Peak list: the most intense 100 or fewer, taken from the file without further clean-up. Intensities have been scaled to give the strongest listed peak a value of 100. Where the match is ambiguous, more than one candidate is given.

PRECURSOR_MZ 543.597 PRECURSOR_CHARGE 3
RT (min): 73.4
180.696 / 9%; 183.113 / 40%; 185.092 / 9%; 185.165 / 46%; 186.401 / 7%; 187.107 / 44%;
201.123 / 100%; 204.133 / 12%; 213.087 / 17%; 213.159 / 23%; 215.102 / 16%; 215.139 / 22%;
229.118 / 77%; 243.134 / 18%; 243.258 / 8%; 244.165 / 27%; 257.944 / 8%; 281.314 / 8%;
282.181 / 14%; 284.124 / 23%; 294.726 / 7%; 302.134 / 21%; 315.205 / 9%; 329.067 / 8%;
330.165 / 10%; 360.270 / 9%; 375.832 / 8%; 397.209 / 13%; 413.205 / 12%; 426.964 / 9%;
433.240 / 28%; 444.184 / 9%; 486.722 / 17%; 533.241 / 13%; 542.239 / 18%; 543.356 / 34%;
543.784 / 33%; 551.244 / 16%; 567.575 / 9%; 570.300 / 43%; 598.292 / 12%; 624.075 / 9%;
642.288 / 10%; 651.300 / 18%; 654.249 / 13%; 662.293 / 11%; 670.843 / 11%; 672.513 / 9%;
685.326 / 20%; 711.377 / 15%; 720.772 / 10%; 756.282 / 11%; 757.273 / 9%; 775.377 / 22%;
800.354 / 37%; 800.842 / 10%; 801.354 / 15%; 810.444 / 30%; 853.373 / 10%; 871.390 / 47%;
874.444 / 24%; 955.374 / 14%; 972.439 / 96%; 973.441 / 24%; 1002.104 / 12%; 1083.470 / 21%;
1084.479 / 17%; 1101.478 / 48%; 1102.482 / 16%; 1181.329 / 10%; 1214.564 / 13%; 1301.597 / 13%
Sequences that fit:
  LDVSLETADDHSQAK (near certain)
Elemental formula: C67H109N19O28
Calculated mass: 1627.7689 Da
Cleavages seen: 11 of 14
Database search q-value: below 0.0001
Species: Chlorobaculum tepidum
Peak labels: 187.107: int(VS) | 201.123: a2 | 215.102: int(DV) | 215.139: int(LE-CO) | 229.118: b2 | 243.134: int(LE) | 284.124: int(DVS-H2O) | 302.134: int(DVS) | 330.165: int(SLE) | 397.209: b4-H2O | 433.240: y4 | 486.722: y9++ | 551.244: y10++ | 570.300: y5 | 642.288: b12++ | 651.300: y12++ | 685.326: y6 | 800.354: y7 | 801.354: y7 iso1 | 853.373: y8-H2O | 871.390: y8 | 972.439: y9 | 973.441: y9 iso1 | 1083.470: y10-H2O | 1084.479: y10-H2O iso1 | 1101.478: y10 | 1102.482: y10 iso1 | 1214.564: y11 | 1301.597: y12

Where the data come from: The sample analysed here came from Chlorobaculum tepidum TLS. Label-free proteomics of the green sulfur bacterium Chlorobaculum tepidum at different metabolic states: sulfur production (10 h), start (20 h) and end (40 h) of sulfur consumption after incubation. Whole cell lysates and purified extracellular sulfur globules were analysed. Sample conditions: material: whole cell lysate; time: 20 hours post incubation. Protease for the digest: trypsin. The data were collected using HCD fragmentation.